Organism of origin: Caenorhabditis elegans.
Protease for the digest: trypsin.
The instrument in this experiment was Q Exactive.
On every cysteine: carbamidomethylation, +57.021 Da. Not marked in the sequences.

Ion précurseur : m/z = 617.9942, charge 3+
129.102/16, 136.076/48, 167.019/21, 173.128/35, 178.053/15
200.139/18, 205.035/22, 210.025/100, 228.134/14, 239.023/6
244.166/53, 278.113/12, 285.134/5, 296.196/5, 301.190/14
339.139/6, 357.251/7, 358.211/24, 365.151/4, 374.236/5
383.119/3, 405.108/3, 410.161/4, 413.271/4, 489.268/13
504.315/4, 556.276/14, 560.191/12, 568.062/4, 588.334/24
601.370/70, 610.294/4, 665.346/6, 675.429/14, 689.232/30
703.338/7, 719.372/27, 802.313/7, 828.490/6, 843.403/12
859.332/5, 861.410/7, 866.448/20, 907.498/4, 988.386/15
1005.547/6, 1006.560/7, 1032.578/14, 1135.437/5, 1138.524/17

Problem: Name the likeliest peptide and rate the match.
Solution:
1. KYTYFASYNIPFLPK (high)

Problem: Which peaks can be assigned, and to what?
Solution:
244.17  y2 +PK
357.25  y3 +L
504.32  y4 +F
601.37  y5 +P
301.19  y5++
828.49  y7 +NI
556.28  b4
703.34  b5 +F
861.41  b7 +AS
1138.52  b9 +YN
129.10  y1-H2O
843.40  b7-H2O
358.21  internal-IPF
136.08  imm Y
Likely interfering peptide: HFCDELGEFMVDNLK, charge 3, m/z 618.61; its peaks: b2 285.13, y4 489.27, b4 560.19, y5 588.33, b5 689.23, y6 719.37, b6 802.31, y7 866.45, b8 988.39